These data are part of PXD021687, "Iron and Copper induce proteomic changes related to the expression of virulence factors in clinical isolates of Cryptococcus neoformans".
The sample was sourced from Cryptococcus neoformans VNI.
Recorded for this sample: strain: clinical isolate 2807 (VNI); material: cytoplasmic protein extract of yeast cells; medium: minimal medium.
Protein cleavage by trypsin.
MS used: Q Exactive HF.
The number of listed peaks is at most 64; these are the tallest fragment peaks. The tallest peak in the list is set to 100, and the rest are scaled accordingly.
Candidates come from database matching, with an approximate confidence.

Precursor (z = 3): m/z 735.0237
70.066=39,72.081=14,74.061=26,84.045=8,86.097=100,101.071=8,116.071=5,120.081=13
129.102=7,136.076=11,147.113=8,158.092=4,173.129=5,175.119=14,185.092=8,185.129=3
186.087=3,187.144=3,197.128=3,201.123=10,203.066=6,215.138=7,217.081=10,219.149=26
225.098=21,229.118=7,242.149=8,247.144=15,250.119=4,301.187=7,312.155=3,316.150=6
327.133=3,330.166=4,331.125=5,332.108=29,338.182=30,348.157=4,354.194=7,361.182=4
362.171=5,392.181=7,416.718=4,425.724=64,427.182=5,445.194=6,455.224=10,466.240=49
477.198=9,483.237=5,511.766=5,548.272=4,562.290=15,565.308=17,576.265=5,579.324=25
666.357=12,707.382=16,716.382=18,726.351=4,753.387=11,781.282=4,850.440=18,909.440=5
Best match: SHIQIQSDLTDDPSTVQYR (99%)
Calculated mass: 2202.0553 Da
Mass error: -2.7 ppm
Backbone bonds with an ion: 14 of 18
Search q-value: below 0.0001
Protein match: Trehalose synthase (CNAG_03113, J9VPC4)
Location: 355-373
Residues the ladder does not order: S1-H2, S7-D8, V16-Y18
Fragment matches:
m/z 175.119: y1
m/z 565.308: y4
m/z 666.357: y5
m/z 753.387: y6
m/z 850.440: y7
m/z 425.724: y7^2+
m/z 483.237: y8^2+
m/z 225.098: b2
m/z 338.182: b3
m/z 466.240: b4
m/z 579.324: b5
m/z 707.382: b6
m/z 354.194: b6^2+
m/z 909.440: b8
m/z 455.224: b8^2+
m/z 511.766: b9^2+
m/z 562.290: b10^2+
m/z 158.092: y1-NH3
m/z 416.718: y7-H2O^2+
m/z 173.129: internal TV-CO
m/z 185.092: internal PS
m/z 187.144: internal LT-CO
m/z 197.128: internal LT-H2O
m/z 201.123: internal TV
m/z 203.066: internal SD
m/z 215.138: internal LT
m/z 217.081: internal TD
m/z 229.118: internal DL
m/z 242.149: internal IQ
m/z 312.155: internal DLT-H2O
m/z 316.150: internal SDL
m/z 330.166: internal DLT
m/z 331.125: internal QSD
m/z 332.108: internal TDD
m/z 445.194: internal DLTD
m/z 70.066: immonium P
m/z 72.081: immonium V
m/z 74.061: immonium T
m/z 84.045: immonium Q-NH3
m/z 86.097: immonium L/I
m/z 101.071: immonium Q
m/z 136.076: immonium Y